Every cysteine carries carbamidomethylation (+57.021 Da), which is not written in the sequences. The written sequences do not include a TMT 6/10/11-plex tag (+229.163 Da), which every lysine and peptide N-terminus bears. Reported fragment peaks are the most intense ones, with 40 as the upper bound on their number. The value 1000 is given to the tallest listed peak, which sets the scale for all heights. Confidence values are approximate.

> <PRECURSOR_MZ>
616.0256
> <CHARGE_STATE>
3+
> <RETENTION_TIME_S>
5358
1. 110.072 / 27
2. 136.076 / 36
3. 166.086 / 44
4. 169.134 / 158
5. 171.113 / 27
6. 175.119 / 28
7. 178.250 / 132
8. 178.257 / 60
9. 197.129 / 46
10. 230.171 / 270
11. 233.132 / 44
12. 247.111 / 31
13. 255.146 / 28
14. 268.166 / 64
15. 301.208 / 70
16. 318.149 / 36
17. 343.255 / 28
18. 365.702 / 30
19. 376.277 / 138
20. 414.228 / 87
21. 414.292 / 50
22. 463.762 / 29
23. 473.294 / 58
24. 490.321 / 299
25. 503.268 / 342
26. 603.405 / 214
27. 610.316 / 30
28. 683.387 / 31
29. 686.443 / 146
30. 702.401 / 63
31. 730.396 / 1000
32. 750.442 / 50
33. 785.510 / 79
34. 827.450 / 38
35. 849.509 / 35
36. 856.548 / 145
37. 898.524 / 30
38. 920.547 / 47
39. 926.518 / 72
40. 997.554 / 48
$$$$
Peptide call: ASDLNPVAVM(ox)INK
How sure: 0.99
Close rivals: n/a
Chemical formula: C75[13C]8H142N18[15N]2O24S | Theoretical neutral mass: 1845.0436 Da | Precursor mass error: +6.2 ppm | Explained intensity: 84% | From protein: DUF1156 domain-containing protein (Dhaf_0638, B8FV57) | Position in protein: 139-151 | Species: Desulfitobacterium hafniense | Peptide ends: one end was not made by the enzyme
Annotation: 169.134 int(PV-CO) | 171.113 int(VA) | 197.129 int(PV) | 230.171 cleaved tag | 247.111 int(VM(ox)) | 268.166 int(PVA) | 301.208 b1 | 318.149 int(AVM(ox)) | 376.277 y1 | 473.294 y2-NH3 | 490.321 y2 | 503.268 b3 | 603.405 y3 | 686.443 y4-CH4SO | 702.401 a5 | 730.396 b5 | 750.442 y4 | 785.510 y5-CH4SO | 827.450 b6 | 849.509 y5 | 856.548 y6-CH4SO | 898.524 a7 | 920.547 y6 | 926.518 b7 | 997.554 b8

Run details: Sample: Desulfitobacterium hafniense DCB-2. Experimental condition: strain: DCB-2; material: cells; extract: OFF-Gel peptide fraction; fraction: 04. The digestion used trypsin. The instrument in this experiment was Orbitrap Fusion Lumos; ions were fragmented by HCD.